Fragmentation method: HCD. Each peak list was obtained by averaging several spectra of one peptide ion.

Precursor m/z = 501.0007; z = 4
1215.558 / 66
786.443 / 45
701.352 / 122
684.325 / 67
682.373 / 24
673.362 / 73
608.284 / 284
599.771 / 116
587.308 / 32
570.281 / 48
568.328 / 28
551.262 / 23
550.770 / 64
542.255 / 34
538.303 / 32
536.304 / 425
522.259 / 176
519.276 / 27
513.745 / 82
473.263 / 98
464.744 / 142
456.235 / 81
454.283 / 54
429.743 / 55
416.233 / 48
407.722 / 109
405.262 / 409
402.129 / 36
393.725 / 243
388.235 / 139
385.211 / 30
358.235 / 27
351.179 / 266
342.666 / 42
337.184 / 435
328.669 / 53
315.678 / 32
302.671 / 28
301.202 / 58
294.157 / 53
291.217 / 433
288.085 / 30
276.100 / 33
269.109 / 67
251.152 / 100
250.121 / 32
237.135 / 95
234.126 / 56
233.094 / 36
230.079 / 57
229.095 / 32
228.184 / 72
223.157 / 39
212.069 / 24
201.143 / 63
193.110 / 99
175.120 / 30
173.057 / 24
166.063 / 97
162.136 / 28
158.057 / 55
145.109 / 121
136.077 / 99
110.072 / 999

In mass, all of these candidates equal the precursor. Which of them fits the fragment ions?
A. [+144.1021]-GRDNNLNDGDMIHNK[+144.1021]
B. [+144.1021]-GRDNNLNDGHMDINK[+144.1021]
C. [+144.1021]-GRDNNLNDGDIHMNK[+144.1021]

Candidate C, [+144.1021]-GRDNNLNDGDIHMNK[+144.1021].

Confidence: 99%
Marked peaks:
* 291.217 = y(1)+
* 405.262 = y(2)+
* 536.304 = y(3)+
* 673.362 = y(4)+
* 337.184 = y(4)++
* 786.443 = y(5)+
* 393.725 = y(5)++
* 358.235 = b(2)+
* 473.263 = b(3)+
* 237.135 = b(3)++
* 587.308 = b(4)+
* 294.157 = b(4)++
* 701.352 = b(5)+
* 351.179 = b(5)++
* 407.722 = b(6)++
* 464.744 = b(7)++
* 522.259 = b(8)++
* 550.770 = b(9)++
* 1215.558 = b(10)+
* 608.284 = b(10)++
* 388.235 = y(2)-NH3+
* 519.276 = y(3)-NH3+
* 328.669 = y(4)-NH3++
* 385.211 = y(5)-NH3++
* 456.235 = b(3)-NH3+
* 570.281 = b(4)-NH3+
* 684.325 = b(5)-NH3+
* 342.666 = b(5)-NH3++
* 513.745 = b(8)-NH3++
* 542.255 = b(9)-NH3++
* 599.771 = b(10)-NH3++
* 173.057 = int DG
* 223.157 = int IH-CO
* 229.095 = int NN
* 230.079 = int DN
* 251.152 = int IH
* 269.109 = int HM
* 288.085 = int DGD
* 402.129 = int NDGD
* 110.072 = imm(H)
* 145.109 = whole tag
* 551.262 = b(9)++ isotope